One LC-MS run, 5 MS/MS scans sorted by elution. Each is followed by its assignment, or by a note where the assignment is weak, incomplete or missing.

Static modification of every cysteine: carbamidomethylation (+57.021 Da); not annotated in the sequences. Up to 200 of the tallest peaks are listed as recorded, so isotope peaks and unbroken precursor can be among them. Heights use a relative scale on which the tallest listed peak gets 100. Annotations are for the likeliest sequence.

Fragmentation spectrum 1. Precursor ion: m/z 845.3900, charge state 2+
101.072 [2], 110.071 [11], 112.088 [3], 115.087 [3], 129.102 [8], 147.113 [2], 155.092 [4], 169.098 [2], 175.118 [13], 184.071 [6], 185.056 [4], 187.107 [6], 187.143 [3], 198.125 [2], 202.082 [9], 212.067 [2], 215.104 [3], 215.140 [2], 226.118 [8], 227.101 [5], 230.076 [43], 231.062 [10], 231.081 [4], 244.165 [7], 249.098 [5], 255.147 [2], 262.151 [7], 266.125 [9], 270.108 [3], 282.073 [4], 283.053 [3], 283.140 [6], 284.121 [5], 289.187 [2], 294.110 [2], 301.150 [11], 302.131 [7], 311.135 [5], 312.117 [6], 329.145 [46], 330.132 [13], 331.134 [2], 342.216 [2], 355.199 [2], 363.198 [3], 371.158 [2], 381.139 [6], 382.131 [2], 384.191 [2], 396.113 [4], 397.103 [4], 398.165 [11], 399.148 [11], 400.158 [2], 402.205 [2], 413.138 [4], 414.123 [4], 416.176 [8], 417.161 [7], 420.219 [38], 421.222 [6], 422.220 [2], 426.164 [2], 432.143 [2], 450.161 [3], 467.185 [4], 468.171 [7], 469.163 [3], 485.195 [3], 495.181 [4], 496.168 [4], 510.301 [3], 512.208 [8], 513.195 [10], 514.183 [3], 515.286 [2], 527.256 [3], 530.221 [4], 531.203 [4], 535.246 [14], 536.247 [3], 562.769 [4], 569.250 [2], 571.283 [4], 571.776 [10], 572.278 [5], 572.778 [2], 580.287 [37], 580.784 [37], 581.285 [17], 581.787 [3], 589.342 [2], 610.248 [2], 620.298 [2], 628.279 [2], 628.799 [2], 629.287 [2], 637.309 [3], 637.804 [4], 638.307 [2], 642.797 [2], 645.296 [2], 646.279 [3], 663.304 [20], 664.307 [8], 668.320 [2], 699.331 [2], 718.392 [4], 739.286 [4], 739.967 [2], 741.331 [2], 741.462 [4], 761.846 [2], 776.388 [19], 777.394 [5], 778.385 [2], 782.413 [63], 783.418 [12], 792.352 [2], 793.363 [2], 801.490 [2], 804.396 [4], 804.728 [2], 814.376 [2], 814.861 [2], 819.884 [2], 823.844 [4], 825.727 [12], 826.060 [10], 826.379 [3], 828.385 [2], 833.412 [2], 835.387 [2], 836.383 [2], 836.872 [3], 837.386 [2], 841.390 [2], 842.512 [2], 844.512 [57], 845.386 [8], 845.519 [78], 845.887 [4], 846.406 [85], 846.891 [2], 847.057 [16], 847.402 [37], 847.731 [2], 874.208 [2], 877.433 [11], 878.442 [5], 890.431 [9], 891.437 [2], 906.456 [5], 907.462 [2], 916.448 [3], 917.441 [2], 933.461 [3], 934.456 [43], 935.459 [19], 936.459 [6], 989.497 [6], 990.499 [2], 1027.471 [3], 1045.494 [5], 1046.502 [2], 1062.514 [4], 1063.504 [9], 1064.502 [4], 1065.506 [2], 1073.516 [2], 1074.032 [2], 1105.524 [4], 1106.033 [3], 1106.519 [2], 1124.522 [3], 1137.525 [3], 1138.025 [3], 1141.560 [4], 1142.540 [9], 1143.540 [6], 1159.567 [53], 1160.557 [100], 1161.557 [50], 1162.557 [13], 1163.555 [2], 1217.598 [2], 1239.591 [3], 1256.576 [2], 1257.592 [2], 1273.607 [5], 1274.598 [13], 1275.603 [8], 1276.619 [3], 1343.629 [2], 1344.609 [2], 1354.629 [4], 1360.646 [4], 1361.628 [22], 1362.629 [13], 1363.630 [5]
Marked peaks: y11 = 1159.57, b3 = 329.15, b2 = 230.08, y9 = 934.46, y4 = 420.22, y11^2+ iso1 = 580.78, y11^2+ = 580.29, y13 = 1361.63, y6 = 663.30, y9 iso1 = 935.46, y7 = 776.39, y11^2+ iso2 = 581.29, y5 = 535.25, y13 iso1 = 1362.63, y12 = 1274.60, y1 = 175.12, b4-17 = 399.15, b4-18 = 398.17, y8 = 877.43, a3 = 301.15, y11-17^2+ = 571.78, b5-18 = 513.20, a2 = 202.08, y11-17 = 1142.54, internal PQ = 226.12, prec^2+ = 845.39, y12 iso1 = 1275.60, b4 = 416.18, y6 iso1 = 664.31, y2 = 262.15, internal DVSN(deam) = 417.16, y9 iso2 = 936.46, b3-17 = 312.12, y4 iso1 = 421.22, internal VS = 187.11, internal PQG = 283.14, y11-17 iso1 = 1143.54, y7 iso1 = 777.39, y11-17^2+ iso1 = 572.28, y10-17 = 1045.49, y8 iso1 = 878.44, b3-18 = 311.14, y13 iso2 = 1363.63, y11-18^2+ = 571.28, y11-18 = 1141.56, prec^2+ iso1 = 845.89, y12^2+ = 637.80, b2 iso1 = 231.08, y10 = 1062.51, b5 = 531.20, b7-17 = 739.29, y5 iso1 = 536.25, y9-18 = 916.45, b10 = 1027.47, internal TL-28 = 187.14, y11^2+ iso3 = 581.79, y6-17 = 646.28, prec-17^2+ = 836.87, y3 = 363.20, immonium R-17 = 112.09, internal DV = 215.10, y6-18 = 645.30, y10-17 iso1 = 1046.50, immonium Q = 101.07, prec-18^2+ = 836.38, y13-17 = 1344.61, internal PQ-28 = 198.13, y12-18^2+ = 628.80, internal TL = 215.14, y11-17^2+ iso2 = 572.78, y12^2+ iso1 = 638.31, y4-18 = 402.21, b6-18 = 610.25, b2-18 = 212.07, internal VS-18 = 169.10, y12-18 = 1256.58
What it could be:
* NDVSN(deam)PQGTLQDGTSR - 90%
* NDVSNPQ(deam)GTLQDGTSR - 5%
The fragments leave the site open.
Molecular formula: C66H108N22O30
Order not shown by the fragments: N1-D2

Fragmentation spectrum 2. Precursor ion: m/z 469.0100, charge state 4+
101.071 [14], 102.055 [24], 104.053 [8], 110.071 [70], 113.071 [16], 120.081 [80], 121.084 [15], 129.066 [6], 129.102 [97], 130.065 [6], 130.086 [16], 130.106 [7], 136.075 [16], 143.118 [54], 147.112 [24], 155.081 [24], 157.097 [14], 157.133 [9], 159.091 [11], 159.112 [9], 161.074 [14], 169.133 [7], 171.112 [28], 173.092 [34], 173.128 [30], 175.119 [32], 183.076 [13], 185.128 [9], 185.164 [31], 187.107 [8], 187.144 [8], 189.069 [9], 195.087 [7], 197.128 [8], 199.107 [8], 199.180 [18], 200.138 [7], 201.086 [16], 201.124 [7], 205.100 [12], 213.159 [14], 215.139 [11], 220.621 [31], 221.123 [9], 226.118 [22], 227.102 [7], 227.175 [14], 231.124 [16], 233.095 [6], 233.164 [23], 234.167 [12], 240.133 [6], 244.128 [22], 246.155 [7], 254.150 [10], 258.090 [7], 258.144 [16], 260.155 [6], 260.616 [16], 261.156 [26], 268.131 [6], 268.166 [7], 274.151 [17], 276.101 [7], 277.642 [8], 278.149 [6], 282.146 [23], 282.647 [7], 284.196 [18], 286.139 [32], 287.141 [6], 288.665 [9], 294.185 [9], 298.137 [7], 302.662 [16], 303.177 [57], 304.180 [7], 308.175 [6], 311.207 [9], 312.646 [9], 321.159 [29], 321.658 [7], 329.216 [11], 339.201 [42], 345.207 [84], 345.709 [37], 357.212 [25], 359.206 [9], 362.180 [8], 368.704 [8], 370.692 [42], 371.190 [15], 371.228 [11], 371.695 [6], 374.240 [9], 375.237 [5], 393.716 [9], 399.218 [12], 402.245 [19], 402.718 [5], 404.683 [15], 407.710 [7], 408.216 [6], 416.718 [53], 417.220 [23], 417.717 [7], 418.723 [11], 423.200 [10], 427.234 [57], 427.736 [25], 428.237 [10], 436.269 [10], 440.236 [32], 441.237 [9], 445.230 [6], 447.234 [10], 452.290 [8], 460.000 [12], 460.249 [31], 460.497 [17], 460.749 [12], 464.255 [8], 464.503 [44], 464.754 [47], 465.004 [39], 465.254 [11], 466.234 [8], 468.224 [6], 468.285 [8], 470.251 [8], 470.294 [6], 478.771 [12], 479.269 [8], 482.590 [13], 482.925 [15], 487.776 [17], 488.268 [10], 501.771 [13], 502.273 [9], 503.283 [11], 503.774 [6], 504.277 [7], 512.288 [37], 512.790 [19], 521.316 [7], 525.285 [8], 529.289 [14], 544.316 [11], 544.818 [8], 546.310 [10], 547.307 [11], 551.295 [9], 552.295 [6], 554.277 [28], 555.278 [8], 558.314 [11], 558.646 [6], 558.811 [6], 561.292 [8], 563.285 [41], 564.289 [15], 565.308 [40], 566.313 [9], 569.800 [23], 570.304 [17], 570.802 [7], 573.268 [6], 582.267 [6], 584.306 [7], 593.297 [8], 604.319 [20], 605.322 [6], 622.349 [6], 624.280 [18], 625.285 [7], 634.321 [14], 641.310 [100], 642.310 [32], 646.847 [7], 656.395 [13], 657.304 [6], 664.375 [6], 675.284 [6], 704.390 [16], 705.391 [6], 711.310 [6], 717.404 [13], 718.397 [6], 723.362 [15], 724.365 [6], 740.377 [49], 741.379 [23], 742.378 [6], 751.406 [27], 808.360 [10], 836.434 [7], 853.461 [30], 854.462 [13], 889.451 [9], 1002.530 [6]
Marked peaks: y6 = 641.31, immonium H = 110.07, y8^2+ = 427.23, y3 = 303.18, internal AV-28 = 143.12, b8-17^2+ = 416.72, y7 = 740.38, prec-17^4+ iso1 = 464.75, prec-17^4+ = 464.50, y7^2+ = 370.69, b5 = 565.31, prec-17^4+ iso2 = 465.00, y10^2+ = 512.29, a2 = 173.09, y4 = 440.24, y1 = 175.12, y6 iso1 = 642.31, y4^2+ = 220.62, internal LV-28 = 185.16, y8 = 853.46, y6^2+ = 321.16, internal AV = 171.11, y5 = 554.28, y8^2+ iso1 = 427.74, a1 = 102.06, b3-18 = 282.15, y7 iso1 = 741.38, b8-17^2+ iso1 = 417.22, b6-18 = 604.32, y10^2+ iso1 = 512.79, internal IL-28 = 199.18, y6-17 = 624.28, internal GIL = 284.20, b5-18^2+ = 274.15, b6-18^2+ = 302.66, b2 = 201.09, y7^2+ iso1 = 371.19, internal GA-28 = 101.07, internal LV = 213.16, internal IL = 227.18, b7-18 = 717.40, b10-17^2+ = 501.77, b2-18 = 183.08, y8 iso1 = 854.46, b11-17^2+ = 558.31, y8-17^2+ = 418.72, y10-18^2+ = 503.28, prec-17^4+ iso3 = 465.25, y8^2+ iso2 = 428.24, internal AVKH = 436.27, y4^2+ iso1 = 221.12, internal VS-28 = 159.11, y4 iso1 = 441.24, b10-17^2+ iso1 = 502.27, b5 iso1 = 566.31, y6-17^2+ = 312.65, b7-18^2+ = 359.21, b9-17 = 889.45, internal VS = 187.11, prec-18^4+ = 464.26, y7-17^2+ = 362.18, y5^2+ = 277.64, y5 iso1 = 555.28, y8-17 = 836.43, y2 = 246.16, y3 iso1 = 304.18, y6^2+ iso1 = 321.66, internal HG = 195.09, y10-17^2+ iso1 = 504.28, y6-17 iso1 = 625.29, b8-17^2+ iso2 = 417.72, y7 iso2 = 742.38, b10-17 = 1002.53, internal GA = 129.07, b11-17^2+ iso1 = 558.81, b6-18 iso1 = 605.32, y10-17^2+ = 503.77, y7^2+ iso2 = 371.70, b9-17^2+ = 445.23
What it could be:
* EAVKHGLNGILVSNHGAR isolated at M+1 - 50%
* EAVKHGLN(deam)GILVSNHGAR - 40%
Deamidation and a 13C precursor both add about 1 Da.

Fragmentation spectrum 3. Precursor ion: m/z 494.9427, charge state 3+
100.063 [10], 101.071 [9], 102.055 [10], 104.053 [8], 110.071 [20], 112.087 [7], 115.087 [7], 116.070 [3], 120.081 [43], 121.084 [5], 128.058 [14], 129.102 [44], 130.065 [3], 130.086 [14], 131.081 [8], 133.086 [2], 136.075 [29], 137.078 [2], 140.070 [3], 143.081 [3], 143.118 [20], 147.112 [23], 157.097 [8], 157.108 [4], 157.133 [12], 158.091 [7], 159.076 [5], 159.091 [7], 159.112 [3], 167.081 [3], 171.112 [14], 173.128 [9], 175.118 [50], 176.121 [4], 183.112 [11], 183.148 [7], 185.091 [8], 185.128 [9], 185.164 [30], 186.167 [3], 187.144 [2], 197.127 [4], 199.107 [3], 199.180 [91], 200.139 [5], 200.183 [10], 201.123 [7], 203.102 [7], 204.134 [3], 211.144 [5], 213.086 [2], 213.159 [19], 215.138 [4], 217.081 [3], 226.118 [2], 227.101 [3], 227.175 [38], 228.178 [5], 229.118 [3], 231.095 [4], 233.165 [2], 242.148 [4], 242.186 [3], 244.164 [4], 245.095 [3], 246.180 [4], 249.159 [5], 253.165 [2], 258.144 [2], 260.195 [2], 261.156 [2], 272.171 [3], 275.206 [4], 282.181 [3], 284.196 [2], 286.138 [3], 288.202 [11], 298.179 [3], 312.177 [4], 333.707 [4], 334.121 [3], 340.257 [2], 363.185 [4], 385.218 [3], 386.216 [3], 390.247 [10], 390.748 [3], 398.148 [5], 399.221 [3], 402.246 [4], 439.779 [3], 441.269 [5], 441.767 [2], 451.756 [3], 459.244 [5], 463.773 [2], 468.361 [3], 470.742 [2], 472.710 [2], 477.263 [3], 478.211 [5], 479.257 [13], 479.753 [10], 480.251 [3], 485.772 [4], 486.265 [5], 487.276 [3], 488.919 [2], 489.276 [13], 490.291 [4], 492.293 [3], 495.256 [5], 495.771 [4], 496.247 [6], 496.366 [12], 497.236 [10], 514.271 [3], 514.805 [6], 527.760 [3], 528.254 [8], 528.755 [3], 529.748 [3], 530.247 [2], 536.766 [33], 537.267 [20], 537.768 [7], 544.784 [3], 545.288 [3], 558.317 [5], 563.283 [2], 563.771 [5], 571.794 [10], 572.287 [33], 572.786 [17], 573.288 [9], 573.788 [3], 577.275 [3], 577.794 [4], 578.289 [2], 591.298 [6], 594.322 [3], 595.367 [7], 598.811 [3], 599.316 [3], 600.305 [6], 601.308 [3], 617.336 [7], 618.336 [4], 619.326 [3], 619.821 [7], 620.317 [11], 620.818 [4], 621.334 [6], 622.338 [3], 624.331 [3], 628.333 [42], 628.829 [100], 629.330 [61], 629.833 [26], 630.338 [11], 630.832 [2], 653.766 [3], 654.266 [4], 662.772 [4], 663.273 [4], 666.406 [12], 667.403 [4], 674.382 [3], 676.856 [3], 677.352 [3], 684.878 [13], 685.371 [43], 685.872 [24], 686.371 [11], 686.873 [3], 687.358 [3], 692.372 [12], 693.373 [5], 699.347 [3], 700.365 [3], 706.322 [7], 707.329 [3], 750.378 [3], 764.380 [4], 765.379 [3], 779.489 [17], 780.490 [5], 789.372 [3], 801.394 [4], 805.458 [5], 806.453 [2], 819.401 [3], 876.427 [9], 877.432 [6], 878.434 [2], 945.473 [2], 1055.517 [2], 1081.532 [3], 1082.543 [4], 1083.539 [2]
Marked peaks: y10^2+ = 628.83, a2 = 199.18, y10^2+ iso1 = 629.33, y1 = 175.12, y11^2+ = 685.37, immonium F = 120.08, b2 = 227.18, y9^2+ = 572.29, y8^2+ = 536.77, y10^2+ iso2 = 629.83, y11^2+ iso1 = 685.87, y8^2+ iso1 = 537.27, immonium H = 110.07, y9^2+ iso1 = 572.79, prec-17^3+ = 489.28, y7^2+ = 479.26, internal LA-28 = 157.13, y10-17^2+ = 620.32, y10^2+ iso3 = 630.34, y11^2+ iso2 = 686.37, immonium E = 102.06, a2 iso1 = 200.18, internal LA = 185.13, y9^2+ iso2 = 573.29, y8-17^2+ = 528.25, internal EV-28 = 201.12, y8^2+ iso2 = 537.77, immonium R-17 = 112.09, y1-17 = 158.09, y10-18^2+ = 619.82, y3 = 459.24, y4 = 558.32, b2 iso1 = 228.18, immonium F iso1 = 121.08, y9-17^2+ = 563.77, y1-18 = 157.11, y1 iso1 = 176.12, y2 = 312.18, y10-17^2+ iso1 = 620.82, y6 = 801.39, y8-17^2+ iso1 = 528.76, y11-17^2+ = 676.86, internal EV = 229.12, y9^2+ iso3 = 573.79, y8-18^2+ = 527.76, y11-17^2+ iso1 = 677.35, y11^2+ iso3 = 686.87, y5 = 687.36, b3 = 340.26, y8-17 = 1055.52, y7-17^2+ = 470.74, y9-18^2+ = 563.28
What it could be:
* ILLAN(deam)RNEVFHR - 98%
Molecular formula: C66H107N21O18
Order not shown by the fragments: none

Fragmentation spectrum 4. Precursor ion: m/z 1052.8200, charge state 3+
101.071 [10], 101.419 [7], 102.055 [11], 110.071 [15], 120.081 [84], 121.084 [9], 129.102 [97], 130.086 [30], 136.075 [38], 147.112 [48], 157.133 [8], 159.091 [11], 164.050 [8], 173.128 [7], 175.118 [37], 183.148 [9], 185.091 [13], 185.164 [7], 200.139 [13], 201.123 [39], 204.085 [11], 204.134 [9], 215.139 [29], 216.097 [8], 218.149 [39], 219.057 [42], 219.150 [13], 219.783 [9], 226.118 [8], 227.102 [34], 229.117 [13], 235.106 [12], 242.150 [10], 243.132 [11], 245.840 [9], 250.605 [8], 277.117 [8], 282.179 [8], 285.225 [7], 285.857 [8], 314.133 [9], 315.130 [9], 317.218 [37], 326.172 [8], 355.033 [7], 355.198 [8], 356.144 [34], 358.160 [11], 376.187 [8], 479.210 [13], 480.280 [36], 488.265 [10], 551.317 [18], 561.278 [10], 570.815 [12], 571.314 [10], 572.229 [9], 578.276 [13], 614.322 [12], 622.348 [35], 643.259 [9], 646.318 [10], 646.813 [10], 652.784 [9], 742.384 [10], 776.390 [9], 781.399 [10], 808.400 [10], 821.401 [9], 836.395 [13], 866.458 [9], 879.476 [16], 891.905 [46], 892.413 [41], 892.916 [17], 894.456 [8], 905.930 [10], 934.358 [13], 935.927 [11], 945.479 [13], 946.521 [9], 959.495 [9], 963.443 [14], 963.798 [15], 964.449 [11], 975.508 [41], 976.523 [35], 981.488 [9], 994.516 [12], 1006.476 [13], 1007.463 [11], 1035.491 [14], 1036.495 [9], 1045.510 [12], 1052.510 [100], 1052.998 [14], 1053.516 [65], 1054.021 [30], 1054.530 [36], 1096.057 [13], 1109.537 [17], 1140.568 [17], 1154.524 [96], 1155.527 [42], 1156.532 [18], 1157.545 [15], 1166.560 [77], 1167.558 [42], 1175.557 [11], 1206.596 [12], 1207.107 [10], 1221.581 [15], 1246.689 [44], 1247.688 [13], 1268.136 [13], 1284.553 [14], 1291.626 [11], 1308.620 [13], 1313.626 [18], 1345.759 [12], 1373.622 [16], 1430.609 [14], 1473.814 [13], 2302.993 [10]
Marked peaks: y1-18 = 129.10, immonium F = 120.08, y12 = 1166.56, y1 = 147.11, y17^2+ = 891.91, y12 iso1 = 1167.56, y17^2+ iso1 = 892.41, y2 = 218.15, y2-17 = 201.12, immonium Y = 136.08, y3 = 317.22, y4 = 480.28, y6 = 622.35, internal PEE = 356.14, y1-17 = 130.09, y5 = 551.32, y13 = 1313.63, y17^2+ iso2 = 892.92, y11 = 1109.54, y9 = 879.48, b12 = 1373.62, b9-17 = 1035.49, y2 iso1 = 219.15, y2-18 = 200.14, y10 = 994.52, immonium E = 102.06, internal GLA = 242.15, b9-17 iso1 = 1036.50, internal SPE = 314.13, immonium F iso1 = 121.08
What it could be:
* MKNFETSTLSFSPEENFGDDSGLAAYVAK isolated at M+1 - 85%
Molecular formula: C139H207N33O49S
Order not shown by the fragments: M1-S12, P13-N16, S21-L23

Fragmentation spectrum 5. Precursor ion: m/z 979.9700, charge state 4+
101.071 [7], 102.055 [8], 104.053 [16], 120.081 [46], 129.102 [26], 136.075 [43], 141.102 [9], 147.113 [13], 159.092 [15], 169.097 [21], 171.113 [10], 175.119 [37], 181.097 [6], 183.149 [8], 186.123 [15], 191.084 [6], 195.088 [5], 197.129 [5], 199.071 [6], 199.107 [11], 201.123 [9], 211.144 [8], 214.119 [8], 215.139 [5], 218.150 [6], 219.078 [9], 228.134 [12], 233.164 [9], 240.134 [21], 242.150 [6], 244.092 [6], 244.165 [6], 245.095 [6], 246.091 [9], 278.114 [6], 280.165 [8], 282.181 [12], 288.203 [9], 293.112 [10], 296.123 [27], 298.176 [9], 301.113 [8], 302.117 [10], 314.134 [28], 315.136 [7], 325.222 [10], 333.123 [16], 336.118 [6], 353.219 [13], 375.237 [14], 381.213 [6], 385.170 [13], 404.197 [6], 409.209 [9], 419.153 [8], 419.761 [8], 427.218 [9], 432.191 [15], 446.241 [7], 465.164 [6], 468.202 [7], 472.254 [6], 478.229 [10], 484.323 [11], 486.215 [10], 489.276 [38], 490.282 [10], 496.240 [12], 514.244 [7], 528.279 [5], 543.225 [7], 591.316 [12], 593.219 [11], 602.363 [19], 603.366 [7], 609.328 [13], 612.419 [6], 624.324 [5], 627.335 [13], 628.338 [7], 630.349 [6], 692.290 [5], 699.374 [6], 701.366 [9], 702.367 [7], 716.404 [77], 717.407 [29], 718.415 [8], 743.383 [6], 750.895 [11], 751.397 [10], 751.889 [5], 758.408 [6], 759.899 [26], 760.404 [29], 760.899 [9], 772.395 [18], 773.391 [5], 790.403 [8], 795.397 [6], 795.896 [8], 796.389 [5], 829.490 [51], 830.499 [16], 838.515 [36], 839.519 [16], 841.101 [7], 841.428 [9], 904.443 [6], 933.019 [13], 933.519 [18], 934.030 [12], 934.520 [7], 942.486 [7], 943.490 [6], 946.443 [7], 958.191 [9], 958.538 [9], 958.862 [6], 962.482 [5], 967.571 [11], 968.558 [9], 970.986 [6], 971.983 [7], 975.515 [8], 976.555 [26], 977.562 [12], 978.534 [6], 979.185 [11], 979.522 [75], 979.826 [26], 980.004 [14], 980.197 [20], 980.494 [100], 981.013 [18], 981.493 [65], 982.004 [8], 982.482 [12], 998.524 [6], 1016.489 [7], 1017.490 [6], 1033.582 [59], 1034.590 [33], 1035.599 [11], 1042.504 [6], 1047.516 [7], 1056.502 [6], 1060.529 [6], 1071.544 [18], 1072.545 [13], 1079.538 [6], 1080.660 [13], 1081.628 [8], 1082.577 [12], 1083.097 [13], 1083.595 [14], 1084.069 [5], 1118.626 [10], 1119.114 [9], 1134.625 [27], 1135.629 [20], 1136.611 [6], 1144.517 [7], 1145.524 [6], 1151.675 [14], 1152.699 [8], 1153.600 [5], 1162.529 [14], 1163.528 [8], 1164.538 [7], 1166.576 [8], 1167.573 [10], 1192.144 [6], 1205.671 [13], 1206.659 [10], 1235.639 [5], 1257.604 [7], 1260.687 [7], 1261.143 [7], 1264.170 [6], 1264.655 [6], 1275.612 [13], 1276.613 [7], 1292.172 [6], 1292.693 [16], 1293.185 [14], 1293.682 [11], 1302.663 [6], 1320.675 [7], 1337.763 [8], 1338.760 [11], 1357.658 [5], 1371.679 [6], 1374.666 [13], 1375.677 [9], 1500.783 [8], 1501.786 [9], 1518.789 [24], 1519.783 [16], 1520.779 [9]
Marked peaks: y6 = 716.40, y9 = 1033.58, y7 = 829.49, immonium F = 120.08, immonium Y = 136.08, y4 = 489.28, y1 = 175.12, y9 iso1 = 1034.59, y14^2+ iso1 = 760.40, y6 iso1 = 717.41, b3 = 314.13, y10 = 1134.63, b3-18 = 296.12, y14^2+ = 759.90, y8 = 976.56, y14 = 1518.79, y10 iso1 = 1135.63, y5 = 602.36, b7-18 = 772.40, y7 iso1 = 830.50, internal SMN = 333.12, immonium M = 104.05, y14 iso1 = 1519.78, internal VSMN = 432.19, internal NV-28 = 186.12, y3 = 375.24, b10 = 1162.53, internal PTDA = 385.17, b6-18 = 609.33, b11 = 1275.61, b12 = 1374.67, b6 = 627.34, y11 = 1205.67, internal VQ = 228.13, y8 iso1 = 977.56, b5-18 = 496.24, internal PT = 199.11, y9 iso2 = 1035.60, y14-18^2+ = 750.90, y14-18^2+ iso1 = 751.40, internal SLYN = 478.23, internal PT-28 = 171.11, internal YE = 293.11, y4 iso1 = 490.28, internal LS = 201.12, b4 = 427.22, y14^2+ iso2 = 760.90, internal SPL = 298.18, y8-18 = 958.54, y2 = 288.20, y14 iso2 = 1520.78, internal SM = 219.08, y14-18 iso1 = 1501.79, internal MN = 246.09, b12 iso1 = 1375.68, b4-18 = 409.21, internal SPL-18 = 280.17, internal PL-28 = 183.15, b10 iso1 = 1163.53, y14-18 = 1500.78, internal QGD = 301.11, a1 = 102.06, b7 = 790.40, y6 iso2 = 718.42, internal NV = 214.12, internal PL = 211.14, immonium Q = 101.07, b11 iso1 = 1276.61, y5 iso1 = 603.37, b5 = 514.24, b10 iso2 = 1164.54, b11-18 = 1257.60, b6 iso1 = 628.34, b10-18 = 1144.52, b3 iso1 = 315.14, y12 = 1320.68, internal GDYE = 465.16, internal SM-28 = 191.08, b8 = 904.44, internal GDY = 336.12, b2-18 = 199.07, internal YN = 278.11, y6-17 = 699.37, b10-18 iso1 = 1145.52, internal NE = 244.09, y12-18 = 1302.66, internal PT-18 = 181.10, y4-17 = 472.25, b12-17 = 1357.66
What it could be:
* ESPLSLYNEELVSMNVQGDYEPTDATGFININSLR isolated at M+1 - 85%
Molecular formula: C170H263N43O61S
Order not shown by the fragments: E1-P3, S13-E21, P22-T23

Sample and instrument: Species sampled: Homo sapiens. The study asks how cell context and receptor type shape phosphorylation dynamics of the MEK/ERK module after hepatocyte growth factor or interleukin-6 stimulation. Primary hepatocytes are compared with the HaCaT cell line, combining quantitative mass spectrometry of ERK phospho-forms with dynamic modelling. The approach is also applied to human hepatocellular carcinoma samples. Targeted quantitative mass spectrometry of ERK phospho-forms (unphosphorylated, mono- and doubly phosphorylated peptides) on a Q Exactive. Cleaved with trypsin. Which fragmentation method? HCD.